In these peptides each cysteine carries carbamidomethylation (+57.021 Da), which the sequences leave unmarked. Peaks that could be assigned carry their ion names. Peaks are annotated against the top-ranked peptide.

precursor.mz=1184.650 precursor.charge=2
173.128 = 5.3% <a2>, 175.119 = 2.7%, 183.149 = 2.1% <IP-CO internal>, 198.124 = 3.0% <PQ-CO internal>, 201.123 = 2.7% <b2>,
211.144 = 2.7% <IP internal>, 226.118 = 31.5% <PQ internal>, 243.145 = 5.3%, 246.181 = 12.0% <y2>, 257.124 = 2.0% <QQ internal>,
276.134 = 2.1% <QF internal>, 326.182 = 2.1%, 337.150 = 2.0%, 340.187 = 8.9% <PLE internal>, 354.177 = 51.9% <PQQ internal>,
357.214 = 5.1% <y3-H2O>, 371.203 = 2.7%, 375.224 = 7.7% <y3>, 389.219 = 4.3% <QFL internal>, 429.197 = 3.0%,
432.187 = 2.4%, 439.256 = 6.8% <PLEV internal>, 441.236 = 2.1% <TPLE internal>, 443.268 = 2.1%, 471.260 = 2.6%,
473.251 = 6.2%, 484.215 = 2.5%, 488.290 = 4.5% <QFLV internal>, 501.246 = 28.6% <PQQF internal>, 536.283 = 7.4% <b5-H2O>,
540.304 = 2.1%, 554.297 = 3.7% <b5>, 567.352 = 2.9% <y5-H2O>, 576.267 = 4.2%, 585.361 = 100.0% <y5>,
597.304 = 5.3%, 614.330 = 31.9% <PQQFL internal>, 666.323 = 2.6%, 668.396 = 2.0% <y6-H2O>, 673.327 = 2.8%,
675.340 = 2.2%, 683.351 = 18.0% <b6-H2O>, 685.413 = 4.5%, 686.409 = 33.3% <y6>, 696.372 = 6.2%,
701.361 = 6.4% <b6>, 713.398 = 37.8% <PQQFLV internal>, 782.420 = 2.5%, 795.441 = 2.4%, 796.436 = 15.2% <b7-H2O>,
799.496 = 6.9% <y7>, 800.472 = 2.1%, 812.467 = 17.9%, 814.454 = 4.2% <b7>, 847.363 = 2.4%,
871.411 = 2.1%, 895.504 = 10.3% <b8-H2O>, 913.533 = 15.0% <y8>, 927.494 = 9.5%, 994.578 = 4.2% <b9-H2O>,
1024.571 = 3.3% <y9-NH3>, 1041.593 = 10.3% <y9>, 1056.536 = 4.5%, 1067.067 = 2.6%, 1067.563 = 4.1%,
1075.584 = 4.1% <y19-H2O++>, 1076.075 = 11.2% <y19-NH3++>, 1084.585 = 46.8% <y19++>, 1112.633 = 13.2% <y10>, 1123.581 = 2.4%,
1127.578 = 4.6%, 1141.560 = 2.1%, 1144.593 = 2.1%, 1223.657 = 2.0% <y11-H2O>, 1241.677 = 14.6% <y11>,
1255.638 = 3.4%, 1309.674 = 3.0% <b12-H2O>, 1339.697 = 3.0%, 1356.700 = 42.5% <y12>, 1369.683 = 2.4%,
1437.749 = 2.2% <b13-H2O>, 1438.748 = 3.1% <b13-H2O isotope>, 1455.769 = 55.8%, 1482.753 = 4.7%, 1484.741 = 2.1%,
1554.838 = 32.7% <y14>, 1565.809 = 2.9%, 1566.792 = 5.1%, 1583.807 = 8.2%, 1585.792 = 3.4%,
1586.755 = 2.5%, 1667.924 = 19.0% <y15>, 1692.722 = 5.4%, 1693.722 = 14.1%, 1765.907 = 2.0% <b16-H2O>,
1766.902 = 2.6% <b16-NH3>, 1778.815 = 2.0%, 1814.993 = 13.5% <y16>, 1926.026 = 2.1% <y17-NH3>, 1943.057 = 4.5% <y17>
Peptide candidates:
1. SIPQQFLVVDEAQNLTPLEVK: good
Monoisotopic mass: 2367.2686 Da
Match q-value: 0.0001
Neutral mass: 2367.285 Da

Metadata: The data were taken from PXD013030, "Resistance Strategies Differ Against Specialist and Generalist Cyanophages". Experimental condition: organism: Synechococcus; treatment: cyanophage infection. Proteolysis was carried out with trypsin. Fragmentation: HCD; instrument: Q Exactive.